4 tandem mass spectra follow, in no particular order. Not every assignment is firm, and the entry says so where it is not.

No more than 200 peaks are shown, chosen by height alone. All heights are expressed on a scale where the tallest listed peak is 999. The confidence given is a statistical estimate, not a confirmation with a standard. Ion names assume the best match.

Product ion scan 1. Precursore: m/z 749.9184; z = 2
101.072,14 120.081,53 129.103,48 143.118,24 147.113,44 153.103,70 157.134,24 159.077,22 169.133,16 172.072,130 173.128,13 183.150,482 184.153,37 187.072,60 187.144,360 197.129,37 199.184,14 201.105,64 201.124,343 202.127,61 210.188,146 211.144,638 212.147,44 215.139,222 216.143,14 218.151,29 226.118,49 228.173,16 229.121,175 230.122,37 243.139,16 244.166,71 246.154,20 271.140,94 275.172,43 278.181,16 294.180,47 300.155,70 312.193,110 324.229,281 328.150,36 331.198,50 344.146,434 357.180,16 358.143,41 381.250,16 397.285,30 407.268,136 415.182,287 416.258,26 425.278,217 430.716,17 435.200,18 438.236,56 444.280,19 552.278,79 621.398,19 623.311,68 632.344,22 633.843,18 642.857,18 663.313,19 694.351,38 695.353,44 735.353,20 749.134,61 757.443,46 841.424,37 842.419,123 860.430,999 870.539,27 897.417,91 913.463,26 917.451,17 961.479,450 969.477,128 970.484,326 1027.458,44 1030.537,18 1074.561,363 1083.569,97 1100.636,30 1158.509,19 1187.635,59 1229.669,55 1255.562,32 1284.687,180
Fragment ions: 860.430 [y8], 211.144 [LP internal], 183.150 [LP-CO internal], 961.479 [y9], 1074.561 [y10], 187.144 [a2], 324.229 [LPL internal], 215.139 [b2], 425.278 [b4], 1284.687 [y12], 407.268 [b4-H2O], 842.419 [y8-H2O], 312.193 [b3], 1083.569 [b10], 300.155 [EVA internal], 1187.635 [y11], 294.180 [b3-H2O], 212.147 [LP internal 13C], 184.153 [LP-CO internal 13C], 197.129 [b2-H2O], 416.258 [y4], 632.344 [y6], 246.154 [y2], 621.398 [b6-H2O], 633.843 [y12-H2O++], 642.857 [y12++], 430.716 [y8++], 357.180 [EVAG internal], 216.143 [b2 13C]
Peptide call: TLPLLTPMSEVAGR[+14.0157]
Confidence in the match: likely
Also possible: TLPLLTPMSE[+14.0157]VAGR (unlikely)

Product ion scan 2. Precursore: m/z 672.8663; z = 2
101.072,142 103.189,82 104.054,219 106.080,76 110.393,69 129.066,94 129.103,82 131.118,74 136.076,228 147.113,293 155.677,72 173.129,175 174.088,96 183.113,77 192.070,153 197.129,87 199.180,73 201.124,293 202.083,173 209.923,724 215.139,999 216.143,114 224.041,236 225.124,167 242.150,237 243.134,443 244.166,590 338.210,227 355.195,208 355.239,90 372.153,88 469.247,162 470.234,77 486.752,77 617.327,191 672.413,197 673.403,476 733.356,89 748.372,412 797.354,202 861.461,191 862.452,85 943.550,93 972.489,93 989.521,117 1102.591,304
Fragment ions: 215.139 [a2], 244.166 [y2], 243.134 [b2], 748.372 [y6], 1102.591 [y9], 147.113 [y1], 242.150 [LQ internal], 338.210 [b3-H2O], 104.054 [immonium M], 355.195 [y3-H2O], 617.327 [y5], 861.461 [y7], 225.124 [b2-H2O], 101.072 [immonium Q], 989.521 [y8], 216.143 [a2 13C], 972.489 [y8-NH3], 129.103 [y1-H2O], 486.752 [y8-NH3++]
Peptide call: EILQLMMIEPK
Confidence in the match: confident
Molecular formula: C60H105N13O17S2
Intensity explained: 54%
Bond coverage: 7 of 10

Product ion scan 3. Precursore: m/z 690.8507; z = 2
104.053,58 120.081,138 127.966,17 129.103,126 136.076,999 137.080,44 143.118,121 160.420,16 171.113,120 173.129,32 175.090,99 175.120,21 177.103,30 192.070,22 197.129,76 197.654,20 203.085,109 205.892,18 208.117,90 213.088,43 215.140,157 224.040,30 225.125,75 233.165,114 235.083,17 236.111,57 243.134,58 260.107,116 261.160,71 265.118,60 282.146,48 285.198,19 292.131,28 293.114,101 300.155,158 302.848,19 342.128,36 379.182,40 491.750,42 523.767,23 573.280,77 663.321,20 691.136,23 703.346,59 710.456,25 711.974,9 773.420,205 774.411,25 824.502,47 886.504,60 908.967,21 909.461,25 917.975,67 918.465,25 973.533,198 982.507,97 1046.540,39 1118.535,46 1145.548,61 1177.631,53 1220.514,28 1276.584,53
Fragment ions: 773.420 [y7], 973.533 [y9], 300.155 [LGE internal], 120.081 [immonium F], 260.107 [b3], 203.085 [b2], 175.090 [a2], 886.504 [y8], 104.053 [immonium M], 1177.631 [y11], 282.146 [LGE-H2O internal], 292.131 [GFS internal], 175.120 [y1]
Peptide call: MAGFSLGEADLLR picked at isotope +1
Confidence in the match: probable
Molecular formula: C60H98N16O19S
Intensity explained: 27%
Bond coverage: 6 of 12

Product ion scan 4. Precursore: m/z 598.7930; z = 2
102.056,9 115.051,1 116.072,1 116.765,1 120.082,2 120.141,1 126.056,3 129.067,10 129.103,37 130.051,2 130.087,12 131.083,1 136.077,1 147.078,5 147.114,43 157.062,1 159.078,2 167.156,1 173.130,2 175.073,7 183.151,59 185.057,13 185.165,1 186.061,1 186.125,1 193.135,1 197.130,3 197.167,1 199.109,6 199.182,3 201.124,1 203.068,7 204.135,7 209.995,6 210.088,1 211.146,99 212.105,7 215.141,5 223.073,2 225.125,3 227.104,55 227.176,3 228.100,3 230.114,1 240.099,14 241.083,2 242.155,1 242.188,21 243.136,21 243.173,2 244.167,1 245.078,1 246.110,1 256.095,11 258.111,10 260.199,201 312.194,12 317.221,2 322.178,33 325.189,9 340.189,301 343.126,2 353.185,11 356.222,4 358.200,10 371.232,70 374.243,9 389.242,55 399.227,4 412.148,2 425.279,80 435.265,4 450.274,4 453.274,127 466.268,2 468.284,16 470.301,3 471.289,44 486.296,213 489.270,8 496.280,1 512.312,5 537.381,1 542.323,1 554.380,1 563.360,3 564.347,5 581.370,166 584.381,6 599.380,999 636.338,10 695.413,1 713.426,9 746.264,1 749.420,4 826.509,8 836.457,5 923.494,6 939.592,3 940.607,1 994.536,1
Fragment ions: 147.114 [y1], 129.103 [y1-H2O], 185.057 [b2-H2O], 130.087 [y1-NH3], 256.095 [b3-H2O], 636.338 [y6], 374.243 [y4], 489.270 [y5], 175.073 [a2], 204.135 [y2], 203.068 [b2], 923.494 [y9], 836.457 [y8], 749.420 [y7], 120.082 [immonium F], 343.126 [b4-H2O], 317.221 [y3], 994.536 [y10], 186.061 [b2-H2O 13C], 186.125 [y2-H2O], 246.110 [a3]
Peptide call: DSASSIFN[+0.9840]GIGK
Confidence in the match: probable
Molecular formula: C51H81N13O20
Intensity explained: 6%
Bond coverage: 10 of 11

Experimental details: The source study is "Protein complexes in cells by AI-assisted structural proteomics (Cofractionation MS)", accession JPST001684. The origin of the sample is Bacillus subtilis subsp. subtilis str. 168. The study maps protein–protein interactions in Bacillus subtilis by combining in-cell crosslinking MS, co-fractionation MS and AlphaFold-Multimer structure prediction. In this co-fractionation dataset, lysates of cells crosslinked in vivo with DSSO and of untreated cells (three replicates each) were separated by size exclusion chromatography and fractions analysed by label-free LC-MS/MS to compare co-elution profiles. The proteins had been digested by trypsin. What were the spectra measured on? Q Exactive.